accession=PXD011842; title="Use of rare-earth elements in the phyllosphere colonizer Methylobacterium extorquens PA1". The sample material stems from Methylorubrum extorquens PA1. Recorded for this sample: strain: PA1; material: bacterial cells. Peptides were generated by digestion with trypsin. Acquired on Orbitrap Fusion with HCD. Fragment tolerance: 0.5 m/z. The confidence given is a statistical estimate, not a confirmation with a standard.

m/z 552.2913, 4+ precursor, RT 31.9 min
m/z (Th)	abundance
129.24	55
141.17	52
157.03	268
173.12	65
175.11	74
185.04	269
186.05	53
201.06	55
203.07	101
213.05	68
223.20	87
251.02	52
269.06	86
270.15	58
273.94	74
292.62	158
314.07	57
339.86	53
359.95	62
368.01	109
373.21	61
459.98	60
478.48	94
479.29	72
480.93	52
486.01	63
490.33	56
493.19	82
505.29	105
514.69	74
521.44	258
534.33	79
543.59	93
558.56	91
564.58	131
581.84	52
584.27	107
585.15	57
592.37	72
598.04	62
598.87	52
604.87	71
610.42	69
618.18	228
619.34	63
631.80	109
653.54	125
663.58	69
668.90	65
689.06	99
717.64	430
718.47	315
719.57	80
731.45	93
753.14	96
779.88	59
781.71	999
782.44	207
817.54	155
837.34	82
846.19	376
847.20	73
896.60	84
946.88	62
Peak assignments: 157.03 y1-H2O or a2 | 175.11 y1 | 185.04 b2 | 292.62 y6++ | 314.07 b3 | 521.44 y16+++ | 564.58 y17+++ | 584.27 y6 | 618.18 y11++ | 631.80 y19+++ | 653.54 y12++ | 689.06 y13++ | 717.64 y14++ | 753.14 y15++ | 781.71 y16++ | 846.19 y17++ | 896.60 y18++
ID: LAETTEGAGAAPRPYHPLAGAR, 99%
Elemental formula: C96H152N30O30; Explained intensity: 51%; Bonds covered: 12 of 21